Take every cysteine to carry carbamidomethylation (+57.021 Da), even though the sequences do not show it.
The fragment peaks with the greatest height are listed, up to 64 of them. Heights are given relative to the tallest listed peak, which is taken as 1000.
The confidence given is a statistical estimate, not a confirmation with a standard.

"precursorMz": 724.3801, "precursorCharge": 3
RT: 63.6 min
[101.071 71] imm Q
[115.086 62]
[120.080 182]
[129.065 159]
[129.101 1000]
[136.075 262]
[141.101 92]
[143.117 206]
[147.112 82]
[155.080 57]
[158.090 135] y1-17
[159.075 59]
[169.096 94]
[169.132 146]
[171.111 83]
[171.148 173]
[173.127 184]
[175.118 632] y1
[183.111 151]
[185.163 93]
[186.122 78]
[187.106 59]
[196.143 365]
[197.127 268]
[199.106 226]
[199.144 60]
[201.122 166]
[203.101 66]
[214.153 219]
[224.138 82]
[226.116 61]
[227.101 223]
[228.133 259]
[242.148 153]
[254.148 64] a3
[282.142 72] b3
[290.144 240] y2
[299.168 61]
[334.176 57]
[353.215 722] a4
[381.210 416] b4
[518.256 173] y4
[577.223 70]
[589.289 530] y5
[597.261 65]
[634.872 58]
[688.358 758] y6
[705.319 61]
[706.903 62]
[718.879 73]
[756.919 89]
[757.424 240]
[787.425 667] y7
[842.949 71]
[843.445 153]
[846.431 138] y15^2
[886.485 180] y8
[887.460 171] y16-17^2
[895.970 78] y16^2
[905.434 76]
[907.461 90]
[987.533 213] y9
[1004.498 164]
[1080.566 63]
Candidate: [Gln->pyro-Glu]-QGLVVSDKMDKTVVVAVEDR
Confidence in the match: near certain, 99%
Chemical formula: C93H159N25O32S | Mass error: -5.5 ppm | Explained intensity: 44% | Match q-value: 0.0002 | Protein match: Small ribosomal subunit protein uS17 (rpsQ, Q9L0D1) | Residues: 21-40 | Order taken from the database: Q1-L3, S6-K11, V17-E18

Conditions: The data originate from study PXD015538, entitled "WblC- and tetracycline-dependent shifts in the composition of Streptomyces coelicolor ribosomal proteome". Organism: Streptomyces coelicolor A3(2). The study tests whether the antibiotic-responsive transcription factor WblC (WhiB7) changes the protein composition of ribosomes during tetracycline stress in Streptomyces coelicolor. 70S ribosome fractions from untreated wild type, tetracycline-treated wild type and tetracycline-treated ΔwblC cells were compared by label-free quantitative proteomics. Protease for the digest: trypsin. The spectra come from Q Exactive, and fragmentation was by HCD.